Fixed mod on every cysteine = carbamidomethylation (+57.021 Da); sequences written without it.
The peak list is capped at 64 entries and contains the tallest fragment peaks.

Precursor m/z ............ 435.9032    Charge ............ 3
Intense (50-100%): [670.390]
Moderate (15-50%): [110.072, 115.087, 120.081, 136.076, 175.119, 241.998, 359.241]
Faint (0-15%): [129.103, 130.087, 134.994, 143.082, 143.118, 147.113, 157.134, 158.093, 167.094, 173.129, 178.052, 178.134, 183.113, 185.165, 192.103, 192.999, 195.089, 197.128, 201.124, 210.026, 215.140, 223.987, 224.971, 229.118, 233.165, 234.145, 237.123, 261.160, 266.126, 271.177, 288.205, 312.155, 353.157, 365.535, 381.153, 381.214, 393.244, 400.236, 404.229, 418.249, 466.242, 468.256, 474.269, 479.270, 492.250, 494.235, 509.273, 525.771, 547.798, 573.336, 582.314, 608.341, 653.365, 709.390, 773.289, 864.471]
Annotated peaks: 175.12 y1, 359.24 y3, 474.27 y4, 573.34 y5, 670.39 y6, 404.23 y7^2, 864.47 y8, 468.26 y9^2, 525.77 y10^2, 582.31 y11^2, 143.08 b2, 158.09 y1-NH3, 653.37 y6-NH3, 115.09 a2, 167.09 int(GH-CO), 195.09 int(GH), 197.13 int(PV), 201.12 int(LD-CO), 229.12 int(LD), 266.13 int(AGH), 312.16 int(PVD), 381.15 int(DAGH), 110.07 immonium H
Peptide: AALDAGHPVDLAR
Probability: 0.98
Calculated monoisotopic mass: 1304.6837 Da | Share of listed intensity explained: 52% | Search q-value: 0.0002 | Order not fixed by the main ion series: L11-A12

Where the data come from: Proteins were proteolysed with trypsin. Mass spectrometer Orbitrap Fusion Lumos, fragmentation HCD.